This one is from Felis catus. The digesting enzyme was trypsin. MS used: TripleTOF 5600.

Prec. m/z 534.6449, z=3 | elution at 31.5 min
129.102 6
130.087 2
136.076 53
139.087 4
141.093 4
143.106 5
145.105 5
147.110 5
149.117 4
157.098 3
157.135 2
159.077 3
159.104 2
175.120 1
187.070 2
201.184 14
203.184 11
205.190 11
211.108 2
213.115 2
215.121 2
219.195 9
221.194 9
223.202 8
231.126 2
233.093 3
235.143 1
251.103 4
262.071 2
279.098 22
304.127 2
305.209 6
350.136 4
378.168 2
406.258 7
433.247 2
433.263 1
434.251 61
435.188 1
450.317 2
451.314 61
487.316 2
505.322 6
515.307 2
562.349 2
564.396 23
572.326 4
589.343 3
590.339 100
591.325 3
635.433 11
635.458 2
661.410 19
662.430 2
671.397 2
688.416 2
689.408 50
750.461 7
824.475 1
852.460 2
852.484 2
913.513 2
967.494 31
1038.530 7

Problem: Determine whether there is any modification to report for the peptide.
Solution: Yes. Modification entry: an iTRAQ 8-plex tag on the N-terminus and an iTRAQ 8-plex tag on K9.

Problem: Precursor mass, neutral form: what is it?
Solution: (m/z − 1.00728) × 3 = 1600.913 Da.

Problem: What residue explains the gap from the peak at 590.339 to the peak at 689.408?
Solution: A gap of 99.069 fits valine (V), residue mass 99.068.

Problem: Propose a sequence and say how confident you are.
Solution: {"(+304.21)-EVGVYDALK(+304.21)": "99%"}

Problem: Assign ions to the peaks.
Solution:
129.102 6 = n/a
130.087 2 = n/a
136.076 53 = imm. Y
139.087 4 = n/a
141.093 4 = n/a
143.106 5 = n/a
145.105 5 = n/a
147.110 5 = n/a
149.117 4 = n/a
157.098 3 = n/a
157.135 2 = n/a
159.077 3 = n/a
159.104 2 = n/a
175.120 1 = n/a
187.070 2 = int. DA
201.184 14 = n/a
203.184 11 = n/a
205.190 11 = n/a
211.108 2 = n/a
213.115 2 = n/a
215.121 2 = n/a
219.195 9 = n/a
221.194 9 = n/a
223.202 8 = n/a
231.126 2 = n/a
233.093 3 = n/a
235.143 1 = n/a
251.103 4 = n/a
262.071 2 = n/a
279.098 22 = n/a
304.127 2 = n/a
305.209 6 = whole tag
350.136 4 = n/a
378.168 2 = n/a
406.258 7 = a1
433.247 2 = n/a
433.263 1 = n/a
434.251 61 = b1
435.188 1 = n/a
450.317 2 = n/a
451.314 61 = y1
487.316 2 = n/a
505.322 6 = a2
515.307 2 = b2-18
562.349 2 = a3
564.396 23 = y2
572.326 4 = b3-18
589.343 3 = n/a
590.339 100 = b3
591.325 3 = n/a
635.433 11 = y3
635.458 2 = n/a
661.410 19 = a4
662.430 2 = n/a
671.397 2 = b4-18
688.416 2 = n/a
689.408 50 = b4
750.461 7 = y4
824.475 1 = a5
852.460 2 = b5
852.484 2 = n/a
913.513 2 = y5
967.494 31 = b6
1038.530 7 = b7

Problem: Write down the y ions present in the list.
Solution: y1, y2, y3, y4 and y5.